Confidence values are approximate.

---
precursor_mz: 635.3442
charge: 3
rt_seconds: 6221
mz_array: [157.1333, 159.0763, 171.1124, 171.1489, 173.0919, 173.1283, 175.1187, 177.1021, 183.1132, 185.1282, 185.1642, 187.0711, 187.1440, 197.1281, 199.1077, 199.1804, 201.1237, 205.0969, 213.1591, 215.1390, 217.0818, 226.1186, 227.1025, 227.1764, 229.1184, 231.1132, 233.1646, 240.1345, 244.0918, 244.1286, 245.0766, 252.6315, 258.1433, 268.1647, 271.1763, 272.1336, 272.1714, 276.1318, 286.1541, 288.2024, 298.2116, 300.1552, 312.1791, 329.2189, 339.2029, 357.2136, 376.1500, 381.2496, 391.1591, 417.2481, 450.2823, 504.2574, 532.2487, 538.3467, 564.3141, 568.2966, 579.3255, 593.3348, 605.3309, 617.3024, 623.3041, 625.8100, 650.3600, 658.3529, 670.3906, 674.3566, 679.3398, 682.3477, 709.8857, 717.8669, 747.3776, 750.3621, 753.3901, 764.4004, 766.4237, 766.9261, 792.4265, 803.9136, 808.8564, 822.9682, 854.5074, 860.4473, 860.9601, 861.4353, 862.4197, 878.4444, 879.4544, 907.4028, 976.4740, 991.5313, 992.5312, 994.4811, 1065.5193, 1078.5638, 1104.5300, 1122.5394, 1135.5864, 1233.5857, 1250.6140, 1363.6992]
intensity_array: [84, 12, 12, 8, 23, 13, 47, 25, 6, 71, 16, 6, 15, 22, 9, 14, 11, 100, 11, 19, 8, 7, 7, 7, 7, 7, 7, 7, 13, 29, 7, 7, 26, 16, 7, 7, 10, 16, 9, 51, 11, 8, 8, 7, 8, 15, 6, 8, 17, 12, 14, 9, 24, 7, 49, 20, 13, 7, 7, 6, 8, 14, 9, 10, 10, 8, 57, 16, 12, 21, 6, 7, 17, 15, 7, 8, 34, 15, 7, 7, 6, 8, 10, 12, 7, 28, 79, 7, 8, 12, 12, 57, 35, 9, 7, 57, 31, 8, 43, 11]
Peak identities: 450.2823 = y3, 579.3255 = y4, 650.3600 = y5, 764.4004 = y6, 878.4444 = y7, 991.5313 = y8, 1078.5638 = y9, 1135.5864 = y10, 568.2966 = y10^2, 1250.6140 = y11, 625.8100 = y11^2, 1363.6992 = y12, 682.3477 = y12^2, 717.8669 = y13^2, 753.3901 = y14^2, 803.9136 = y15^2, 860.4473 = y16^2, 185.1282 = b2, 298.2116 = b3, 879.4544 = b17^2, 747.3776 = y6-NH3, 1233.5857 = y11-NH3, 617.3024 = y11-NH3^2, 381.2496 = b4-H2O, 157.1333 = a2, 226.1186 = int TAA-H2O, 240.1345 = int GSL-H2O, 244.1286 = int TAA, 258.1433 = int GSL, 300.1552 = int ALN(deam), 357.2136 = int LTAA, 504.2574 = int AEFR, 992.5312 = y8+i
Ranked matches:
1. ALLTAALN(deam)GSLNNAEFRK	confident
Formula: C83H138N24O27 | Calculated monoisotopic mass: 1903.0163 Da | Explained intensity: 39% | Backbone bonds with an ion: 15 of 17 | Protein's organism: Ruegeria pomeroyi | Order not fixed by the main ion series: A1-L2, F16-R17

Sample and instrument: Species listed for the study: Alteromonas macleodii and Ruegeria pomeroyi DSS-3. Sample conditions: strain: DSS-3; material: cells; medium: acetate. Proteins were proteolysed with trypsin. Analysis was carried out on Orbitrap Fusion.